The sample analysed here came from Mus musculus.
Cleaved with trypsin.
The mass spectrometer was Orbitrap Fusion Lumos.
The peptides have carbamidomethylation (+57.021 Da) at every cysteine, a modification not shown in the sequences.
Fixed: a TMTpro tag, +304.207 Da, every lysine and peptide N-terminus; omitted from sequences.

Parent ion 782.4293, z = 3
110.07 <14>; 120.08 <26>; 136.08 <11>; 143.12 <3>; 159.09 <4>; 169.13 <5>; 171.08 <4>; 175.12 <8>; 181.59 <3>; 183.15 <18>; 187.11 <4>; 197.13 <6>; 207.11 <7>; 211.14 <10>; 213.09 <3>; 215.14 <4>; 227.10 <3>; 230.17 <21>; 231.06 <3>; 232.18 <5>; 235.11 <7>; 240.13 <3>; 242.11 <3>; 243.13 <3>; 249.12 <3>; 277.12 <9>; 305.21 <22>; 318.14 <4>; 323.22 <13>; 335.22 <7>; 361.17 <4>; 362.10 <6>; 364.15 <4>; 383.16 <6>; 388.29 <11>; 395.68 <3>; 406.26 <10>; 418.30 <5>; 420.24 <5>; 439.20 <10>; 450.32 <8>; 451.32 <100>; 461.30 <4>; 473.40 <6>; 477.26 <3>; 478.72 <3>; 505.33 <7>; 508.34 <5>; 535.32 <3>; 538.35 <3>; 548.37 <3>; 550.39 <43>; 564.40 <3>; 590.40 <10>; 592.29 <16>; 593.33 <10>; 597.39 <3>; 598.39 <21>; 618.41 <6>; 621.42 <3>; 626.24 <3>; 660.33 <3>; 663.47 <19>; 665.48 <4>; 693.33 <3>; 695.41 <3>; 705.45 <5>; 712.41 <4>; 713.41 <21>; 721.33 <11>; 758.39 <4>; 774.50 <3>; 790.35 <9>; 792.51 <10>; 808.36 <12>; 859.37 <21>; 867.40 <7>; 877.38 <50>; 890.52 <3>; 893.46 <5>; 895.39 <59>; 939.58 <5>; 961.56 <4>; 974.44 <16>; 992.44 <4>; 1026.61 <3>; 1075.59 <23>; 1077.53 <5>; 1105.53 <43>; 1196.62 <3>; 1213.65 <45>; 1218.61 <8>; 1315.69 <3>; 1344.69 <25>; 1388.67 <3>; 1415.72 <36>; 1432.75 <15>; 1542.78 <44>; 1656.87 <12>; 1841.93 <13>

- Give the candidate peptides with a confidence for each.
  DGDESSPILTSFELVK (almost certain)

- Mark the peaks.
  y1 451.32
y2 550.39
y3 663.47
y4 792.51
y5 939.58
y6 1026.61
b1 420.24
b2 477.26
b3 592.29
b4 721.33
b5 808.36
b6 895.39
b7 992.44
b8 1105.53
b9 1218.61
y4-H2O 774.50
b5-H2O 790.35
b6-H2O 877.38
b7-H2O 974.44
b11-H2O 1388.67
a4 693.33
a6 867.40
a8 1077.53
int(SFE) 364.15
imm(F) 120.08
intact tag 305.21
Apparently also in the isolation window: TVLSANADHMAQIEGLMDDVDFK, 4+, precursor 782.90. Ions: b2 505.33, y2 598.39, b3 618.41, b4 705.45, y3 713.41, b6 890.52, b7 961.56, b9 1213.65, b10 1344.69, b11 1415.72, b13 1656.87